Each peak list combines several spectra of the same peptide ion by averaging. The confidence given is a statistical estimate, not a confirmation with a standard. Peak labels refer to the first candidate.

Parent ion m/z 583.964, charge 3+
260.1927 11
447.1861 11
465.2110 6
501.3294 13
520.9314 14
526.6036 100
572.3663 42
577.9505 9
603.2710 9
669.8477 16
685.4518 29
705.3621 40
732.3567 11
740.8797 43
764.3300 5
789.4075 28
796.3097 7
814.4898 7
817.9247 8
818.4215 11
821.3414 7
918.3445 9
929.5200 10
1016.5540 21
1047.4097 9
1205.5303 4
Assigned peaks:
- y2 +LK, 260.1927
- y4 +QI, 501.3294
- y5 +A, 572.3663
- y6 +L, 685.4518
- y7 +E, 814.4898
- y8 +D, 929.5200
- y9 +S, 1016.5540
- y12++ +NHA, 669.8477
- y13++ +A, 705.3621
- y14++ +A, 740.8797
- y15++ +P, 789.4075
- y15+++, 526.6036
- y16++ +G, 817.9247
- b9, 821.3414
- b10-H2O, 918.3445
- b11-H2O, 1047.4097
- prec-H2O+++, 577.9505
- y16++ iso1, 818.4215
Candidates, best first:
* N[+0.9840]GPAANHASDELAQILK, probability 99%
Mods: deamidation on N1
Order taken from the database: N6-A8, Q14-I15, L16-K17

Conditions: The biological material was derived from Zea mays. The fragments were produced by CID.